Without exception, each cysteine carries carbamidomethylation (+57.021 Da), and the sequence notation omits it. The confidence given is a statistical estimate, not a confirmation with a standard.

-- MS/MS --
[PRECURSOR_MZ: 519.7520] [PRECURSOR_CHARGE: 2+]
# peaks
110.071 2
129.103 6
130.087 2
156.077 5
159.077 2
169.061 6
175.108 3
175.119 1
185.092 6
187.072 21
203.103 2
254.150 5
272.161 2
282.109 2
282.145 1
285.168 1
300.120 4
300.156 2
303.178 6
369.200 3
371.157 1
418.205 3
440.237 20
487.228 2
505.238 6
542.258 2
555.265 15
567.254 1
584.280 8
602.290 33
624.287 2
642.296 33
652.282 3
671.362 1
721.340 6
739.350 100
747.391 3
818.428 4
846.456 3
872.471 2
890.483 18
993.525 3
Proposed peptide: EGIPSDAGRH
Confidence: 0.99
Elemental formula: C42H67N15O16; Calculated mass: 1037.4890 Da; Error: +0.4 ppm; Bond coverage: 7 of 9; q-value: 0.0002; From protein: Major sperm protein (vpr-1, O44782); Location: 77-86; Protein's organism: Caenorhabditis elegans; Observed mass: 1037.489 Da; Termini: one end was not made by the enzyme; Order not fixed by the main ion series: E1-G2, G8-R9
Peak identities: y7 739.350; y6 642.296; b2 187.072; y4 440.237; y5 555.265; internal PSDAGR 584.280; internal PS 185.092; y7-18 721.340; b2-18 169.061; y1 156.077; internal PSD 300.120; y3 369.200; y8-17^2 418.205; y6-18 624.287; Imm-H 110.071; b3 300.156; a2 159.077; a3 272.161; internal PSD-18 282.109; internal PSDA 371.157; internal AGR 285.168; b3-18 282.145

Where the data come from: The sample under study is from Caenorhabditis elegans. Peptides were produced with chymotrypsin as the protease.